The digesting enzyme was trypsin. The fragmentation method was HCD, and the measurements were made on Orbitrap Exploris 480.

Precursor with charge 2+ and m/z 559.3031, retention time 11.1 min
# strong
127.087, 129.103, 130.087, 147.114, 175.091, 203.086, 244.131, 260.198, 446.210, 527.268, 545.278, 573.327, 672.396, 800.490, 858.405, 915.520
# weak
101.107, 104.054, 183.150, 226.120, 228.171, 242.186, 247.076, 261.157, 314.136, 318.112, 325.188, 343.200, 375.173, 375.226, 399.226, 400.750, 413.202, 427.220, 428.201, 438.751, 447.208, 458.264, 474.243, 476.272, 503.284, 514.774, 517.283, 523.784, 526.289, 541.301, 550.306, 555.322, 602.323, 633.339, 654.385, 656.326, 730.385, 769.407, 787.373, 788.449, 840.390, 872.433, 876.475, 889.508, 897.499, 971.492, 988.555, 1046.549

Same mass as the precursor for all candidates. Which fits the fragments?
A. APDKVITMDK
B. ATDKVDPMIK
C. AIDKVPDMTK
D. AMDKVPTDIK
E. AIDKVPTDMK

D, that is, AMDKVPTDIK.

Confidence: almost certain, 99%
Fragment assignments: K immonium (101.107); M immonium (104.054); y1-18 (129.103); y1-17 (130.087); y1 (147.114); a2 (175.091); b2 (203.086); internal-KV (228.171); y2-18 (242.186); internal-DK (244.131); internal-MD (247.076); y2 (260.198); internal-PTD (314.136); b3 (318.112); internal-DKV (343.200); internal-MDK (375.173); y3 (375.226); y7^2 (400.750); internal-PTDI (427.220); b4-18 (428.201); b4 (446.210); y8^2 (458.264); internal-MDKV (474.243); y4 (476.272); y9-18^2 (514.774); a5 (517.283); y9^2 (523.784); b5-18 (527.268); b5 (545.278); y5-18 (555.322); y5 (573.327); y6-18 (654.385); y6 (672.396); y7 (800.490); b8-18 (840.390); b8 (858.405); y8 (915.520); b9 (971.492)